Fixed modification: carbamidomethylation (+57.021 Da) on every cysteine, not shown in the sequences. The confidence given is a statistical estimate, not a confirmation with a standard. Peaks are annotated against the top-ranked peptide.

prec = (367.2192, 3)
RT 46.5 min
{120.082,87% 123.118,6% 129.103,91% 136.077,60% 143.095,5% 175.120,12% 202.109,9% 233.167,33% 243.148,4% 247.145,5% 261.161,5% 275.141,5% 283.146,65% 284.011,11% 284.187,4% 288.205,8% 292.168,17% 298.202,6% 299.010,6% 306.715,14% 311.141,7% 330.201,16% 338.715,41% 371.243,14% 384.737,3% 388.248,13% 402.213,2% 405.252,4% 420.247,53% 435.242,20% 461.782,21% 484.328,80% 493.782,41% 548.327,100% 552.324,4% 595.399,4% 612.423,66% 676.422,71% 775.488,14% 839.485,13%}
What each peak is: y4 (548.33), immonium F (120.08), y4-CH4SO (484.33), y5 (676.42), y5-CH4SO (612.42), int. FY-CO (283.15), immonium Y (136.08), y6^2 (420.25), y5^2 (338.72), y7^2 (493.78), a2 (233.17), y7-CH4SO^2 (461.78), y3 (435.24), int. YK (292.17), y5-NH3^2 (330.20), y5-CH4SO^2 (306.72), y3-CH4SO (371.24), y6-CH4SO (775.49), y6-CH4SO^2 (388.25), y6 (839.49), y1 (175.12), y2 (288.21), int. FY (311.14), b2 (261.16), b2-H2O (243.15), b4 (552.32), int. YKL (405.25)
Candidates:
1) IFYKLM(+15.99)LR | 0.99
Calculated monoisotopic mass: 1098.6260 Da
Share of listed intensity explained: 85%
Observed mass: 1098.636 Da

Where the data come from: The biological material was derived from Homo sapiens. The digest was prepared with trypsin. The fragmentation method was HCD.